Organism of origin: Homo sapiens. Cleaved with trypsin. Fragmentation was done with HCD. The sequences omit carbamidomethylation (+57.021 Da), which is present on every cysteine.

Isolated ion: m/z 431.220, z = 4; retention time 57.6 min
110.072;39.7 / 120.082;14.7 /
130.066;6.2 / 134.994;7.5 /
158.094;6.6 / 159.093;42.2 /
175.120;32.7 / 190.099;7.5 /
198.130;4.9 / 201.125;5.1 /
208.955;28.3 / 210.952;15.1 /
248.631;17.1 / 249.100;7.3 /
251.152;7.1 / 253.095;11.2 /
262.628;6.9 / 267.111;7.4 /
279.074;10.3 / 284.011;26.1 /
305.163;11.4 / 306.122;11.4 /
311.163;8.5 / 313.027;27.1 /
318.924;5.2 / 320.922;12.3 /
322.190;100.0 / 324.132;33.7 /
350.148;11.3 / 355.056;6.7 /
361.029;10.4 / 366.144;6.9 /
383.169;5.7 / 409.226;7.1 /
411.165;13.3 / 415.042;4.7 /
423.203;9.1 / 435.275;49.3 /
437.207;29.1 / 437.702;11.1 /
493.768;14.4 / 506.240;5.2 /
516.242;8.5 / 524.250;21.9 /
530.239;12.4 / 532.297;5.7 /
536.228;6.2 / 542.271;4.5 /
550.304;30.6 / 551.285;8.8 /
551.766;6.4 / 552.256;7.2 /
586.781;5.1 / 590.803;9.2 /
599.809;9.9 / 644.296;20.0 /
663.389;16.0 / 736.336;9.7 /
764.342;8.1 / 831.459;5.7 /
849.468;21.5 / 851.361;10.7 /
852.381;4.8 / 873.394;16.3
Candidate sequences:
#1 GEHLSPDHWLDLFR | 99%
Calculated mass: 1720.8322 Da
Share of listed intensity explained: 66%
Neutral mass: 1720.851 Da
Order taken from the database: G1-H3, L4-S5
Peak annotations:
imm H: 110.072
imm F: 120.082
y1-NH3: 158.094
imm W: 159.093
y1: 175.120
internal-LS: 201.125
internal-EH-H2O: 249.100
internal-HL: 251.152
internal-DH: 253.095
b5++: 262.628
internal-EH: 267.111
y2-NH3: 305.163
b3-H2O: 306.122
y2: 322.190
b3: 324.132
internal-PDH: 350.148
y3: 435.275
y7++: 493.768
b5-H2O: 506.240
b5: 524.250
b9++: 530.239
y4-H2O: 532.297
internal-PDHW: 536.228
y8-H2O++: 542.271
y4: 550.304
y8++: 551.285
b10++: 586.781
y9-H2O++: 590.803
y9++: 599.809
b11++: 644.296
y5: 663.389
b7: 736.336
internal-PDHWLD: 764.342
y6-H2O: 831.459
y6: 849.468
b8: 873.394